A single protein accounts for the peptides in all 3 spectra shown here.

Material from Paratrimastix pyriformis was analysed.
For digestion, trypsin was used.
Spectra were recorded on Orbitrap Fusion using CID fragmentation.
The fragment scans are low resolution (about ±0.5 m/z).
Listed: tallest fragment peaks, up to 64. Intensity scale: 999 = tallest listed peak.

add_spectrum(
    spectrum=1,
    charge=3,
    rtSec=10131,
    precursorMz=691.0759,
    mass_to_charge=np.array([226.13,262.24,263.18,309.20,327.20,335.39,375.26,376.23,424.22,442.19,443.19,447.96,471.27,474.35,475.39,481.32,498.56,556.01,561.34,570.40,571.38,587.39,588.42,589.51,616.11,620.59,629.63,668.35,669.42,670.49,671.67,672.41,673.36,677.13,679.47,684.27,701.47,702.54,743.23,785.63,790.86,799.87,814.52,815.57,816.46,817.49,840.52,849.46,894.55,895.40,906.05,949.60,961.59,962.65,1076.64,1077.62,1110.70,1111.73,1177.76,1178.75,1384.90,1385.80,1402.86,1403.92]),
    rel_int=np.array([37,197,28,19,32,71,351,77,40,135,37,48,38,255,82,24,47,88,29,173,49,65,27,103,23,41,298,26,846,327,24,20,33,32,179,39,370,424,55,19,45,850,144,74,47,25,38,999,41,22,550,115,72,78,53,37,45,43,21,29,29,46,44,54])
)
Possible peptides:
- (+229.16)-IQVVPGATDFINIVLSR, 99%
Ions assigned: y2 at 262.24, y3 at 375.26, y4 at 474.35, y5 at 587.39, y6 at 701.47, y7 at 814.52, y8 at 961.59, y8++ at 481.32, y9 at 1076.64, y10 at 1177.76, y10++ at 589.51, y13 at 1402.86, b2 at 471.27, b3 at 570.40, b4 at 669.42, b7 at 894.55, b8++ at 498.56, b9 at 1110.70, b9++ at 556.01, b10++ at 629.63, b13++ at 799.87, b14++ at 849.46, y13-NH3 at 1385.80, y3 M+1 at 376.23, y4 M+1 at 475.39, b3 M+1 at 571.38, y5 M+1 at 588.42, b4 M+1 at 670.49, y7 M+1 at 815.57, b7 M+1 at 895.40, y9 M+1 at 1077.62

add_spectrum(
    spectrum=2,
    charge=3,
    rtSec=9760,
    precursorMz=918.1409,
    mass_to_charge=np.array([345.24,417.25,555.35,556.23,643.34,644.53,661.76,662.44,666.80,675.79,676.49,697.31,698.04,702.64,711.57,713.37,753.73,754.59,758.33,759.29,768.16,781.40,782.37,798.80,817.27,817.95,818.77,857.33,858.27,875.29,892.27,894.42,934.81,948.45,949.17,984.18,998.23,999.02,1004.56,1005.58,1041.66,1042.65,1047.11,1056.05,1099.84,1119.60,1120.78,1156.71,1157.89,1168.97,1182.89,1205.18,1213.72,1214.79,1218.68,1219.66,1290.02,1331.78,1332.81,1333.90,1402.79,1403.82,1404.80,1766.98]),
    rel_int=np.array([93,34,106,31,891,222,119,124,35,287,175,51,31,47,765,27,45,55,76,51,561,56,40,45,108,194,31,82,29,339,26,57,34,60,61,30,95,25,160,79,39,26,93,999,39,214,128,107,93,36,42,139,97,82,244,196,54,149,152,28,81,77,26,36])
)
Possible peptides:
- (+229.16)-DPIPELFDGHAIVDFVDPEIER, 99%
Ions assigned: y3 at 417.25, y5 at 643.34, y6 at 758.33, y7 at 857.33, y8 at 1004.56, y9 at 1119.60, y10 at 1218.68, y11 at 1331.78, y12 at 1402.79, y19++ at 1099.84, b1 at 345.24, b3 at 555.35, b5 at 781.40, b7 at 1041.66, b8 at 1156.71, b9 at 1213.72, b10++ at 675.79, b11++ at 711.57, b12++ at 768.16, b14++ at 875.29, b15++ at 948.45, b16++ at 998.23, b10-H2O at 1332.81, b3 M+1 at 556.23, y5 M+1 at 644.53, y7 M+1 at 858.27, y8 M+1 at 1005.58, b7 M+1 at 1042.65, y9 M+1 at 1120.78, b8 M+1 at 1157.89, b9 M+1 at 1214.79, y10 M+1 at 1219.66, b10-H2O M+1 at 1333.90

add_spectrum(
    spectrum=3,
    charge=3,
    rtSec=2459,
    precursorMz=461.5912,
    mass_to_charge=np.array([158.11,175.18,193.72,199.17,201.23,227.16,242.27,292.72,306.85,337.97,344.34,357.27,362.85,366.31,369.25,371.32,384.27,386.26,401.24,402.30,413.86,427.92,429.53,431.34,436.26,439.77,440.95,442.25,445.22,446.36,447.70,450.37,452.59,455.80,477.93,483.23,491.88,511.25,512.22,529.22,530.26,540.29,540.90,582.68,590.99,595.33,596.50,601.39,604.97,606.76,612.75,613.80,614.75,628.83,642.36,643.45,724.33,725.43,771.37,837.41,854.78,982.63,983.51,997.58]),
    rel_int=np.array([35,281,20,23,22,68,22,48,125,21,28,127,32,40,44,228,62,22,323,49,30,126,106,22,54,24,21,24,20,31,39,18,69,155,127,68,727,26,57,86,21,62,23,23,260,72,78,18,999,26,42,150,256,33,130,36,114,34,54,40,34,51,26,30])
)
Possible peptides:
- (+229.16)-RPEELQPER, 99%
Ions assigned: y1 at 175.18, y3 at 401.24, y4 at 529.22, y5 at 642.36, y6 at 771.37, y8 at 997.58, b3++ at 306.85, b4++ at 371.32, b5++ at 427.92, b6 at 982.63, b6++ at 491.88, b7++ at 540.29, b8++ at 604.97, y1-NH3 at 158.11, b3-NH3 at 595.33, b4-NH3 at 724.33, precursor-H2O+++ at 455.80, y3 M+1 at 402.30, y4 M+1 at 530.26, y5 M+1 at 643.45, b4-NH3 M+1 at 725.43, b6 M+1 at 983.51

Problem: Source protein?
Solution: Nucleolar GTP-binding protein 1 (PAPYR_7675, A0ABQ8UF03).

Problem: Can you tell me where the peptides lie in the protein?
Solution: IQVVPGATDFINIVLSR (9-25), RPEELQPER (294-302), DPIPELFDGHAIVDFVDPEIER (478-499).

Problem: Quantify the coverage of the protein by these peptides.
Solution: covered=48; length=735 residues; coverage=7%